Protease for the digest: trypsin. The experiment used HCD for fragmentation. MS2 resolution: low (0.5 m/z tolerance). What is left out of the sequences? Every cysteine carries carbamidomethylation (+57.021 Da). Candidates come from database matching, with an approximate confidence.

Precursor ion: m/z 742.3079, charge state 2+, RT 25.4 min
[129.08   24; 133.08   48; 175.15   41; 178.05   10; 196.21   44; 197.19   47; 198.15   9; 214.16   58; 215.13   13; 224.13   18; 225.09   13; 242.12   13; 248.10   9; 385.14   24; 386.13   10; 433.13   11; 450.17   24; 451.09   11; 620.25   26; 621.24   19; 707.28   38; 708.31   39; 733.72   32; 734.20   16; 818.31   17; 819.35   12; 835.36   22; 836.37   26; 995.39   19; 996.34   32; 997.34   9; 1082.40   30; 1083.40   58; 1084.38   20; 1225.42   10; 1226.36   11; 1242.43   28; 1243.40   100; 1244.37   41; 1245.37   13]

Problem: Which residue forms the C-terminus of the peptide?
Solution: The residue is arginine (R).

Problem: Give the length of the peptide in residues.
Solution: 12 amino acid residues.

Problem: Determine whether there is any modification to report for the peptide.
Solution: No reportable modification.

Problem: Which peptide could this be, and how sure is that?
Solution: QICSCQSGICDR (0.99)

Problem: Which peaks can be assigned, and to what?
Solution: 175.15 y1, 214.16 a2, 224.13 b2-18, 242.12 b2, 385.14 b3-17, 433.13 y3-17, 450.17 y3, 620.25 y5, 707.28 y6, 733.72 parent-18^2+, 818.31 y7-17, 835.36 y7, 995.39 y8, 1082.40 y9, 1225.42 y10-17, 1242.43 y10

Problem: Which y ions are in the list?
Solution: y1, y3, y5, y6, y7, y8, y9 and y10.

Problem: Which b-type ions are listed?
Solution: b2.

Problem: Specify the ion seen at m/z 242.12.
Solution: For m/z 242.12, the assignment is b2: the first 2 residues (QI), charge 1+.

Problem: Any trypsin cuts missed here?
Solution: No, none.